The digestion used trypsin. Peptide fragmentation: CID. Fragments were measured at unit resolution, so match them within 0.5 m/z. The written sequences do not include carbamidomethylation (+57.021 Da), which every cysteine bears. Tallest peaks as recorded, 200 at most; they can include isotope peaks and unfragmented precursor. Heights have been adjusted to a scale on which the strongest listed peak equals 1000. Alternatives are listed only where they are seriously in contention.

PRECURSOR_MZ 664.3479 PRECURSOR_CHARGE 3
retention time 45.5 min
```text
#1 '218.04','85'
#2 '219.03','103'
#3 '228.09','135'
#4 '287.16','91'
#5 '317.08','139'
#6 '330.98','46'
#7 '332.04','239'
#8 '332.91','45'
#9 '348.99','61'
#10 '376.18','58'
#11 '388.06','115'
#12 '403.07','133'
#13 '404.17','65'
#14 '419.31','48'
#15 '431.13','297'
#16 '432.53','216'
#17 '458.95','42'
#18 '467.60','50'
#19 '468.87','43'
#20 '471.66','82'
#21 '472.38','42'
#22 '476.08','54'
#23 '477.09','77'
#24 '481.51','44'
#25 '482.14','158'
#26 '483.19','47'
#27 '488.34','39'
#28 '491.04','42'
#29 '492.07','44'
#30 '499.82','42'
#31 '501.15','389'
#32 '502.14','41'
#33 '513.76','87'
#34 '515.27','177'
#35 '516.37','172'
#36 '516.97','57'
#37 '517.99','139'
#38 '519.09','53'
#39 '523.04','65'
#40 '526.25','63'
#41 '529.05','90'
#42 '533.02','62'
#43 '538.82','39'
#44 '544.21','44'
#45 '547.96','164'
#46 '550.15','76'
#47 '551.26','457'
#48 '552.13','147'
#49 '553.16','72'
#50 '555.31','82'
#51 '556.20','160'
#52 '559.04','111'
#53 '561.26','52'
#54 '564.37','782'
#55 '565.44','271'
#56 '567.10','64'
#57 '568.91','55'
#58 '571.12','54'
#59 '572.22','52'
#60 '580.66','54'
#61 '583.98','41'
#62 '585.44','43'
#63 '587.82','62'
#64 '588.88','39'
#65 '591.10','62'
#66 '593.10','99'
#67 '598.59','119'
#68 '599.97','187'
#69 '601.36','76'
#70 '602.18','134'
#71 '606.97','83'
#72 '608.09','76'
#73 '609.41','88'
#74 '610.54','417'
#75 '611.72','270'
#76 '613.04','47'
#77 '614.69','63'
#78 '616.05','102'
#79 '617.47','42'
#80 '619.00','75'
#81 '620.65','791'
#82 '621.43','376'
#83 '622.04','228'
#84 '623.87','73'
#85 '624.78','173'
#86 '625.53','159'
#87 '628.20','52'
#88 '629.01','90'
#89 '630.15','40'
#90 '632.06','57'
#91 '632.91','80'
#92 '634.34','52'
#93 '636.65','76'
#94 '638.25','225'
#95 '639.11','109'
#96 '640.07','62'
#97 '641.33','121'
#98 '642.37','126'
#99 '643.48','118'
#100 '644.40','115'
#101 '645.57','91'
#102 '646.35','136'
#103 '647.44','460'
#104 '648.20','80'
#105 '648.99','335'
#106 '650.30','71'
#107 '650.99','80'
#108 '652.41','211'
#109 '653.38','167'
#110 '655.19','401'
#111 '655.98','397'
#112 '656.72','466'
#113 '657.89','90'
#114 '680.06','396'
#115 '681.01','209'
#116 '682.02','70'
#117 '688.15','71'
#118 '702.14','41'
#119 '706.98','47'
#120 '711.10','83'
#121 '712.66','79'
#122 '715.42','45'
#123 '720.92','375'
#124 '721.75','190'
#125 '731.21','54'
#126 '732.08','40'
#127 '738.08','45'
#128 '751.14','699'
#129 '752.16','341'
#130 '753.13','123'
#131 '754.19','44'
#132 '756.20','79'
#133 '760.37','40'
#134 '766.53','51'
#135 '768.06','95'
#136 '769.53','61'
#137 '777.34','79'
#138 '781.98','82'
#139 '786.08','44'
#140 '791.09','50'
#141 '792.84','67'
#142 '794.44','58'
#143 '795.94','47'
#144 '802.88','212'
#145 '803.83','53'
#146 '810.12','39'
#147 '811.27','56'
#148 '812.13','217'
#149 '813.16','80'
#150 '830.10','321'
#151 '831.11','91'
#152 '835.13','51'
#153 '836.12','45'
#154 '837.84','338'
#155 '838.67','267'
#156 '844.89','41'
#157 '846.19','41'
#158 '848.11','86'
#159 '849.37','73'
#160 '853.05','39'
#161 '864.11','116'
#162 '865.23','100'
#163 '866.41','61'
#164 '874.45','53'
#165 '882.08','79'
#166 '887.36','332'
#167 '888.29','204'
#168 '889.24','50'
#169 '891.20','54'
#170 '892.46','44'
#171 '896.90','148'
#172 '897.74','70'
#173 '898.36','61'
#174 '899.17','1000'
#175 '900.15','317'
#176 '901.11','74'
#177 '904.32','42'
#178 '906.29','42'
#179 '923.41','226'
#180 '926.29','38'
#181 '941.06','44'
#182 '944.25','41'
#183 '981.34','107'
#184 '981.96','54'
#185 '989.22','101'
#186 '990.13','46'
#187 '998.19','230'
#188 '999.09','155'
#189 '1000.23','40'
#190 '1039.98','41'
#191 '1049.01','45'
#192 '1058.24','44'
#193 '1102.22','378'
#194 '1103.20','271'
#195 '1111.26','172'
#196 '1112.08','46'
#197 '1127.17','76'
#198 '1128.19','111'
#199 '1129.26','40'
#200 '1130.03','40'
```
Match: VVSM[+15.9949]LSHATGGALAEYAVAK
Conf.: 0.99
Formula: C87H143N23O28S
Calculated mass: 1990.0194 Da
Error: +1.3 ppm
Explained intensity: 22%
Stretches of unproven order: S3-T9, G10-A12, A19-K20
Ion assignments: b13²⁺ at 620.65 | b12²⁺ at 564.37 | y7 at 751.14 | b14²⁺ at 656.72 | y5 at 551.26 | y6 or y14²⁺ at 680.06 | b15²⁺ at 720.92 | y7 iso1 at 752.16 | b17²⁺ at 837.84 | b18²⁺ at 887.36 | y18²⁺ at 896.90 | y5 iso1 at 552.13 | y3 at 317.08 | y8 at 864.11 | y4 at 388.06 | y2 at 218.04 | b9²⁺ at 471.66